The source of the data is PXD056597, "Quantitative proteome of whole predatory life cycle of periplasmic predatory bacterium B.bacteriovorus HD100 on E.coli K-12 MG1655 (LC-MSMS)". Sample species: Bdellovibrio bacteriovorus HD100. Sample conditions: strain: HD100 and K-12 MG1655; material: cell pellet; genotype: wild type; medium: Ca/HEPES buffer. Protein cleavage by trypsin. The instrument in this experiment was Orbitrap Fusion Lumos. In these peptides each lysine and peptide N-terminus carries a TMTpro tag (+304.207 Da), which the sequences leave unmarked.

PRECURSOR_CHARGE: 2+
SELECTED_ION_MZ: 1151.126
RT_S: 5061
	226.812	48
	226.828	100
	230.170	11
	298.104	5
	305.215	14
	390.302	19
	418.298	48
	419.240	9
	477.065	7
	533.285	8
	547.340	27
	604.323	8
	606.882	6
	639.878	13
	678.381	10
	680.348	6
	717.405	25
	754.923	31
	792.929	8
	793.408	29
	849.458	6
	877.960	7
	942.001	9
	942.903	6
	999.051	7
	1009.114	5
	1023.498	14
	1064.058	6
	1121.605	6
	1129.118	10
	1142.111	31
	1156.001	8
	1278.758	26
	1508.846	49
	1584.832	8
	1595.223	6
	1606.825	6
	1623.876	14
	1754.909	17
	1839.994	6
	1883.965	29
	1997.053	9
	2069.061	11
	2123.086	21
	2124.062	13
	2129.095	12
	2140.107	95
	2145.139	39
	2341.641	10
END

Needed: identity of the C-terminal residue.
R (arginine).

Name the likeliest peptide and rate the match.
IEMDTEKELANLMR
Confidence: 99%

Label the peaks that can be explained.
tag ion (305.22) | a1 (390.30) | b1 (418.30) | y3 (419.24) | y4 (533.29) | b2 (547.34) | y5 (604.32) | y8++ (639.88) | b3 (678.38) | y6 (717.41) | y10++ (754.92) | b8++ (792.93) | b4 (793.41) | b9++ (849.46) | y12++ (877.96) | b11++ (942.00) | b6 (1023.50) | b13++ (1064.06) | precursor-H2O++ (1142.11) | y8 (1278.76) | y10 (1508.85) | b8 (1584.83) | y11-NH3 (1606.83) | y11 (1623.88) | y12 (1754.91) | y13 (1883.97)